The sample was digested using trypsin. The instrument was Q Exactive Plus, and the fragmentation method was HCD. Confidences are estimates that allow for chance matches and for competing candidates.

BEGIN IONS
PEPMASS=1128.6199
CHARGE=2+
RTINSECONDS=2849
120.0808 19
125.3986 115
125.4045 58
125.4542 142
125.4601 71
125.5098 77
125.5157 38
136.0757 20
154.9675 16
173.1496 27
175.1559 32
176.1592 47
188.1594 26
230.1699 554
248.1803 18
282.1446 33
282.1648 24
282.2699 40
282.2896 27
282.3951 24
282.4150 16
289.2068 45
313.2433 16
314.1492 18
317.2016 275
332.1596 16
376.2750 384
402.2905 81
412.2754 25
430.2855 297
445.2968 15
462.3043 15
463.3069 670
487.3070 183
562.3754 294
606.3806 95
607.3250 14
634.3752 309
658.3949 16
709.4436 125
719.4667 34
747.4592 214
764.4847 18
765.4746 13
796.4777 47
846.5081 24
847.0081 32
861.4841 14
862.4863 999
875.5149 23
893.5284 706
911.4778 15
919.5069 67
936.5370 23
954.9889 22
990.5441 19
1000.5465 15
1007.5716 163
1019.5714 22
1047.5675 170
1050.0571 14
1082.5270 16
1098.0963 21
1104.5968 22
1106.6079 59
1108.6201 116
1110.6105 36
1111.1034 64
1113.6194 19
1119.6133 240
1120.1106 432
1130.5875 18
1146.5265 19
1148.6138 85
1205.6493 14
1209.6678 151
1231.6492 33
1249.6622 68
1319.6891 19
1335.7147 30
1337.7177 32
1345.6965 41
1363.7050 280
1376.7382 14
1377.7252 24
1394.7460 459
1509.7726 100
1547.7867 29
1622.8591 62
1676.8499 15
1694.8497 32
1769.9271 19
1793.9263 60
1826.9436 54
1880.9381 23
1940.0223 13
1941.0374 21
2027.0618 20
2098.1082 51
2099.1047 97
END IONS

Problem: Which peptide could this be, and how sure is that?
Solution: (+229.16)-SLGFLDGQTTNPSFVSK(+229.16) [almost certain]

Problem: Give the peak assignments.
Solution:
* 862.4863 = b6
* 893.5284 = y6
* 463.3069 = y2
* 230.1699 = tag ion
* 1394.7460 = y11
* 1120.1106 = prec-17^2
* 376.2750 = y1
* 634.3752 = b4
* 430.2855 = b2
* 562.3754 = y3
* 1363.7050 = b11
* 317.2016 = b1
* 1119.6133 = prec-18^2
* 747.4592 = b5
* 487.3070 = b3
* 1047.5675 = b8
* 1007.5716 = y7
* 1209.6678 = y9
* 709.4436 = y4
* 1108.6201 = y8
* 1509.7726 = y12
* 606.3806 = a4
* 1148.6138 = b9
* 402.2905 = a2
* 1249.6622 = b10
* 919.5069 = b7
* 1622.8591 = y13
* 1793.9263 = b15
* 1826.9436 = y15
* 796.4777 = y5
* 289.2068 = a1
* 1345.6965 = b11-18
* 719.4667 = a5
* 1231.6492 = b10-18
* 1694.8497 = b14
* 1337.7177 = y10
* 1335.7147 = a11
* 1547.7867 = b13
* 412.2754 = b2-18
* 1377.7252 = y11-17
* 875.5149 = y6-18
* 1019.5714 = a8
* 1941.0374 = y16 iso1
* 120.0808 = imm F
* 990.5441 = y7-17
* 1769.9271 = y14
* 314.1492 = int PSF-18
* 332.1596 = int PSF
* 1676.8499 = b14-18
* 445.2968 = y2-18
* 1376.7382 = y11-18
* 1940.0223 = y16

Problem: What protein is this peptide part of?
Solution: Transaldolase (E8L03_20695, A0ABX6NLS1), residues 26 to 42 (shared; other genes: 1).

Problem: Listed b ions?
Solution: b1, b2, b3, b4, b5, b6, b7, b8, b9, b10, b11, b13, b14 and b15.

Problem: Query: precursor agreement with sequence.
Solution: We calculate m/z 1128.6174, so the error is +2.2 ppm.

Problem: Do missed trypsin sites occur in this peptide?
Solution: None.